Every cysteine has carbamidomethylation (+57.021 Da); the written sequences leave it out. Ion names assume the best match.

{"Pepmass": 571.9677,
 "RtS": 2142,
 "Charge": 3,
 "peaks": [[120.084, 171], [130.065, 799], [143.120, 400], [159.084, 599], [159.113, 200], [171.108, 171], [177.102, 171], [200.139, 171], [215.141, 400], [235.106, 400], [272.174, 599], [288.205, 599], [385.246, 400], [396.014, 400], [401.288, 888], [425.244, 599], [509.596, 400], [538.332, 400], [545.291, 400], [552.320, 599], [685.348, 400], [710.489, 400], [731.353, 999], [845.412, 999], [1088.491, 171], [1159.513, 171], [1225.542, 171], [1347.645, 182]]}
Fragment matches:
y2	272.17
y4	545.29
y5	731.35
y6	845.41
y10	1347.65
a2	143.12
PVLQN internal	552.32
Rank 1: GLPVLQNFNWCIPR
Estimated probability: 90%
Alternative assignments: n/a
Formula: C79H120N22O19S
Calculated mass: 1712.8821 Da
Precursor mass error: -0.5 ppm
Matched intensity: 34%
Bond coverage: 5 of 13
Measured neutral mass: 1712.881 Da

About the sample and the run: Experimental condition: organism: Schwanniomyces etchellsii; strain: CECT 11406; material: yeast cells. The peptides result from digestion with trypsin. The spectra were recorded on TripleTOF 6600+.